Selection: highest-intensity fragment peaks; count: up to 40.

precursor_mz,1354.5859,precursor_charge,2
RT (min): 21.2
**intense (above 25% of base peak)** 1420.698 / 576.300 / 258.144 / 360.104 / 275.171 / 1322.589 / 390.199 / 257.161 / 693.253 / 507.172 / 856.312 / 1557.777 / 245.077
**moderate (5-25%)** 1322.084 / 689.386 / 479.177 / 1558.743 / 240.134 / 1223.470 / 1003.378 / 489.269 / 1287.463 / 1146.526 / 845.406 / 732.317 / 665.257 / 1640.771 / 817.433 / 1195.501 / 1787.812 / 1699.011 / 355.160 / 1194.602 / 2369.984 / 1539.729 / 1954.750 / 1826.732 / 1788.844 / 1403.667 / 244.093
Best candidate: DEDFWYFM(ox)HPETFEQISVDEK
Chance of being right: 0.90
Modifications: oxidation on M8; Molecular formula: C124H166N26O41S; Theoretical neutral mass: 2707.1425 Da; Precursor mass error: +5.5 ppm; Share of listed intensity explained: 38%; Backbone bonds with an ion: 8 of 20; Precursor neutral mass: 2707.157 Da; Stretches of unproven order: D1-E2, P10-K21
Fragment matches: 258.14 [y2-H2O], 360.10 [b3], 693.25 [b5], 507.17 [b4], 856.31 [b6], 245.08 [b2], 479.18 [a4], 1558.74 [y13], 1003.38 [b7], 1287.46 [b9], 732.32 [internal-PETFEQ], 665.26 [a5], 1826.73 [b14-CH4SO], 1788.84 [y15-CH4SO], 1403.67 [y12-H2O]

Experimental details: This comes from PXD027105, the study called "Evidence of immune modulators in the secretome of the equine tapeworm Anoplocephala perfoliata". The sample: organism: Anoplocephala perfoliata; material: excretory-secretory products (culture supernatant of adult worms); medium: supplemented DMEM; time: 5 h in vitro maintenance. enzyme=trypsin. The instrument was Q Exactive HF.